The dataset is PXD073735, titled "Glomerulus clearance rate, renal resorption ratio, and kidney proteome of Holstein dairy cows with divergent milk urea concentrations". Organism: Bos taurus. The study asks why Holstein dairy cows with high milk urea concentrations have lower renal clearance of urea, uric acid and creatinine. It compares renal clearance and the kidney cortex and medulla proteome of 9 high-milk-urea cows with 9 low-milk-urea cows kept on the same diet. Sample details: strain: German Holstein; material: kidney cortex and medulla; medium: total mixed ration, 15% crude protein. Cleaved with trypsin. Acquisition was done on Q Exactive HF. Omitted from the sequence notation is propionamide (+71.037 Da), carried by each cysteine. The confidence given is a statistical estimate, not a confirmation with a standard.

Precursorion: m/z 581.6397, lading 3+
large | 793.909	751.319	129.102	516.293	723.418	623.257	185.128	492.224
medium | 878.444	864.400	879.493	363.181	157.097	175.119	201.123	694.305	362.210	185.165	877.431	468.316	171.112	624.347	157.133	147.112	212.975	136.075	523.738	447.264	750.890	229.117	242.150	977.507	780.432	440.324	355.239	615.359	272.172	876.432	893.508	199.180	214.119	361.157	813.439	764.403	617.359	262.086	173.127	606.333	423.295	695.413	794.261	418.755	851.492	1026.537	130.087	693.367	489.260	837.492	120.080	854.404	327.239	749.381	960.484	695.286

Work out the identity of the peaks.
y1 +R = 175.12, y3 +MG = 363.18, y4 +E = 492.22, y5 +M = 623.26, y6 +A = 694.31, y7 +G = 751.32, y8 +L = 864.40, y15(2+) = 793.91, b2 +GV = 157.10, b8 = 780.43, b9 +V = 879.49, a2 = 129.10, int(LG) = 171.11, int(TV-28) = 173.13, int(TV) = 201.12, int(LGA) = 242.15, int(PTRPAT) = 624.35

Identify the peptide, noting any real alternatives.
- GVPTRPATVLGAMEMGR 0.99

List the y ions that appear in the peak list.
y1, y3, y4, y5, y6, y7, y8 and y15.

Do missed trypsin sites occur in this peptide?
Missed sites: 0.

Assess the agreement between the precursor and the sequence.
By calculation the m/z is 581.6395, which means an error of +0.3 ppm.